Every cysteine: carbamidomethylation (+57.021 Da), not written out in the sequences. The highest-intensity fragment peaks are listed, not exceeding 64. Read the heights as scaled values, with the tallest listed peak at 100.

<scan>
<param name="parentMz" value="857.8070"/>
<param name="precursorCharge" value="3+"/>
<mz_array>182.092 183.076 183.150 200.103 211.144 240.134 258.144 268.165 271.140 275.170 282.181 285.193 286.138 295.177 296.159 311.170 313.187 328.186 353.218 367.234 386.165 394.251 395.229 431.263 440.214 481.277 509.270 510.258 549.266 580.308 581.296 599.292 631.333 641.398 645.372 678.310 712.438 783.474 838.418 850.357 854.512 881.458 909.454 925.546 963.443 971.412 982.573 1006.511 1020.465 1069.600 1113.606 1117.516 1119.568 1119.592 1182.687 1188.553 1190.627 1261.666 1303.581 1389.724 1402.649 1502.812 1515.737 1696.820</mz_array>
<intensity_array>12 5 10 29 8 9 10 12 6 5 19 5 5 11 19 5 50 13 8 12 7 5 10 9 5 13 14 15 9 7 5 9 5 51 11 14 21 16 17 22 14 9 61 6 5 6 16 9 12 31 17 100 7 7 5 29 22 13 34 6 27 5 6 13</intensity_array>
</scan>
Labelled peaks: 275.17 is y2, 431.26 is y4, 641.40 is y6, 712.44 is y7, 783.47 is y8, 854.51 is y9, 925.55 is y10, 982.57 is y11, 1069.60 is y12, 1182.69 is y13, 599.29 is b7, 838.42 is b10, 909.45 is b11, 1006.51 is b12, 1119.59 is b13, 1190.63 is b14, 1261.67 is b15, 631.33 is b15²⁺, 1389.72 is b16, 1502.81 is b17, 258.14 is y2-NH3, 881.46 is a11, 200.10 is GAA internal, 240.13 is APA internal, 268.17 is PLG internal, 271.14 is AAQ internal, 282.18 is API internal, 311.17 is APAA internal, 313.19 is AQI internal, 353.22 is AAPI internal, 367.23 is PLGV internal, 481.28 is PIAAQ internal
Likeliest peptide: AREGGGAPAAAPIAAQISGAAAAPLGVQK
Match confidence: 0.99
Theoretical neutral mass: 2570.3929 Da; Matched intensity: 52%; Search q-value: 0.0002; Stretches of unproven order: A1-A7, P8-A10, P24-L25, G26-V27, Q28-K29

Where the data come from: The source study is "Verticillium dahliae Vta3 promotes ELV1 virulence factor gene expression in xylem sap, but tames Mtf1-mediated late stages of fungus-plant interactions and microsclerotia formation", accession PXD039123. Derived from Verticillium dahliae JR2. The sample: strain: JR2; material: mycelium; medium: potato dextrose medium; time: 5 days growth; extract: GFP-Trap pull-down eluate. The protease used was trypsin. Data were collected on Q Exactive HF. The peak lists were processed by MaxQuant, which moves fragments of known charge to their 1+ m/z.